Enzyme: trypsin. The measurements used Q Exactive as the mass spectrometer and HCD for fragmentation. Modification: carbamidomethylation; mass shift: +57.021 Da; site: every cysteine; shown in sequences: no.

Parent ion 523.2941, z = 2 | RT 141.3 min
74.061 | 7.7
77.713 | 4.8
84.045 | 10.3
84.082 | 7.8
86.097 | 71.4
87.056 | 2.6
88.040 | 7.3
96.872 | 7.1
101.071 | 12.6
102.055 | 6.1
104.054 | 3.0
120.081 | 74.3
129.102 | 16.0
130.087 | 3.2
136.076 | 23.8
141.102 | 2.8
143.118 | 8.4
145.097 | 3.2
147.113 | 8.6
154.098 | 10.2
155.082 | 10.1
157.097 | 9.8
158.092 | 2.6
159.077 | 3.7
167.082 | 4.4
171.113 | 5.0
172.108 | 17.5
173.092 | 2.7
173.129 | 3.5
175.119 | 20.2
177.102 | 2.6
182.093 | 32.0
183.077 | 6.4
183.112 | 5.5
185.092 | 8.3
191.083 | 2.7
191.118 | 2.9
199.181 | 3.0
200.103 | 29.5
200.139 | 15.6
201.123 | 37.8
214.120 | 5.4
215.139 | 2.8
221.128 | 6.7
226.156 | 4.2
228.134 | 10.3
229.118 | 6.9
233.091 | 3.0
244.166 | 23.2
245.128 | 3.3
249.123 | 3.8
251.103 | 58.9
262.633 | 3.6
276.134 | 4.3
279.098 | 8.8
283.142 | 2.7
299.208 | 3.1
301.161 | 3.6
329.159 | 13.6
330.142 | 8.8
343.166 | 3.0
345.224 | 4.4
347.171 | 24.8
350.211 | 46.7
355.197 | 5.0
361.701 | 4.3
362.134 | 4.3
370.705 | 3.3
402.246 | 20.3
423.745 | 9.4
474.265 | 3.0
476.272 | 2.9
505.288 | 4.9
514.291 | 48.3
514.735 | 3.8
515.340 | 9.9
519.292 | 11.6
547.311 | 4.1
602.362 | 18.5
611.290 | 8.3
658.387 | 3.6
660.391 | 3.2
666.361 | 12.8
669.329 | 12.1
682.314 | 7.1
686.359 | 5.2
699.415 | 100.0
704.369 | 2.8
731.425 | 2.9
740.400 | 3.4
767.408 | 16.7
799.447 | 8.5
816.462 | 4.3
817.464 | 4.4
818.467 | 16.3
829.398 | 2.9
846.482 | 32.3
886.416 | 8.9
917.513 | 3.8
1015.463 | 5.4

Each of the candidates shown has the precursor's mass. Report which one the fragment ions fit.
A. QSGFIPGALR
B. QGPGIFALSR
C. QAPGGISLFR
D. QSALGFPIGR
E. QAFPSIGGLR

Option E, QAFPSIGGLR.

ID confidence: 99%
Fragment annotation: 699.42 y(7); 120.08 imm(F); 86.10 imm(L/I); 514.29 precursor-18^2; 350.21 y(7)^2; 201.12 internal-SI; 846.48 y(8); 182.09 b(2)-18; 200.10 b(2); 347.17 b(3); 402.25 y(4); 175.12 y(1); 602.36 y(6); 172.11 a(2); 329.16 b(3)-18; 101.07 a(1); 228.13 internal-IGG; 84.05 imm(Q-17); 157.10 internal-PS-28; 423.75 y(8)^2; 330.14 b(3)-17; 143.12 internal-IG-28; 185.09 internal-PS; 183.08 b(2)-17; 183.11 internal-SI-18; 355.20 internal-PSIG; 171.11 internal-IG; 167.08 internal-PS-18; 345.22 y(3); 917.51 y(9); 173.13 internal-SI-28; 245.13 internal-FP; 158.09 y(1)-17